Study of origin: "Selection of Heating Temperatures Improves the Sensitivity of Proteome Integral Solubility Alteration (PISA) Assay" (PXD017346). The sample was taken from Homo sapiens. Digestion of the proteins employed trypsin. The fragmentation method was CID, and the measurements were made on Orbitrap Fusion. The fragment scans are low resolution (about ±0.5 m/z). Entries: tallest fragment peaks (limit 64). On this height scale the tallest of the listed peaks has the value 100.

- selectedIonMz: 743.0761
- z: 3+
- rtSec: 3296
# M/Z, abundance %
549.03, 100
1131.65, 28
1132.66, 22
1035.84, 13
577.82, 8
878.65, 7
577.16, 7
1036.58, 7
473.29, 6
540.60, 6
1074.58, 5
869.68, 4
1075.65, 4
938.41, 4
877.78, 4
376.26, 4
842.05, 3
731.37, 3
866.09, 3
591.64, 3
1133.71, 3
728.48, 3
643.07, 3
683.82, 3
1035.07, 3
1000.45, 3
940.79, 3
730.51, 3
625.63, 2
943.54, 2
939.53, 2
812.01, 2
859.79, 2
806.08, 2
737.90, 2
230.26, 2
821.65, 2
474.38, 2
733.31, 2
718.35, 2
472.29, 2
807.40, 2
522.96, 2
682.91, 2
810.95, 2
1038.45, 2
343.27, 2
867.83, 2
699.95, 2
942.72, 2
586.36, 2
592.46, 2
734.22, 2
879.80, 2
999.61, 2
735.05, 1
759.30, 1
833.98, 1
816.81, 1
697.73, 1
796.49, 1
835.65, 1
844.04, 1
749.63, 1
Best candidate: [+229.1629]-IEGNLIFDPNNYLPK[+229.1629] + a sodium ion in place of a proton (+21.982 Da) (site open)
Estimated probability: 40%
Fragment assignments: 376.26 = y1, 473.29 = y2, 1074.58 = y7, 878.65 = y13^2, 474.38 = y2 13C, 1075.65 = y7 13C